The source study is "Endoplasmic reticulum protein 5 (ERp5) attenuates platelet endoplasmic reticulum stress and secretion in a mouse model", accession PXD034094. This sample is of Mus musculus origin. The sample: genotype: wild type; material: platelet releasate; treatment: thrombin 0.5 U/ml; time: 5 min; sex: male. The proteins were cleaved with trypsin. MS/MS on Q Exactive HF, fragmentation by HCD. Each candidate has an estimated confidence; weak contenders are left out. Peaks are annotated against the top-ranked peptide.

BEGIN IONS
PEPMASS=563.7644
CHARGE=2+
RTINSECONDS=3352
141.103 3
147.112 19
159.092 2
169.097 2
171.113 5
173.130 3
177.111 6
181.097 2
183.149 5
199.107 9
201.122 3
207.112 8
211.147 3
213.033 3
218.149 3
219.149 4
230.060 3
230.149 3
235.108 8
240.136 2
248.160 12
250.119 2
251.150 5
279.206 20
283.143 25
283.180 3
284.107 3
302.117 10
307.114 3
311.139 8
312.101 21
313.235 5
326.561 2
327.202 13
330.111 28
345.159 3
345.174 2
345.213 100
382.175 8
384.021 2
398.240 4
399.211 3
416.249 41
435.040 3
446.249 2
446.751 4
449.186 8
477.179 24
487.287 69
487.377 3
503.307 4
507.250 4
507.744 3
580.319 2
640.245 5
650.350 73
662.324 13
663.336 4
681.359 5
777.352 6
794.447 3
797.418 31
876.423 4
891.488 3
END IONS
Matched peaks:
- 141.103: internal AP-CO
- 147.112: y1
- 169.097: internal AP
- 171.113: internal PT-CO
- 181.097: internal PT-H2O
- 199.107: internal PT
- 207.112: internal YA-CO
- 213.033: b2-H2O
- 230.149: y2-H2O
- 235.108: internal YA
- 240.136: internal AAP
- 248.160: y2
- 283.143: internal FY-CO
- 302.117: a3
- 311.139: internal FY
- 312.101: b3-H2O
- 327.202: y3-H2O
- 330.111: b3
- 345.213: y3
- 382.175: internal FYA
- 398.240: y4-H2O
- 399.211: y7²⁺
- 416.249: y4
- 449.186: a4
- 477.179: b4
- 487.287: y5
- 640.245: b5
- 650.350: y6
- 797.418: y7
Peptide candidates:
1. C(pyrocam)SVFYAAPTK (75%)
Neutral mass: 1125.514 Da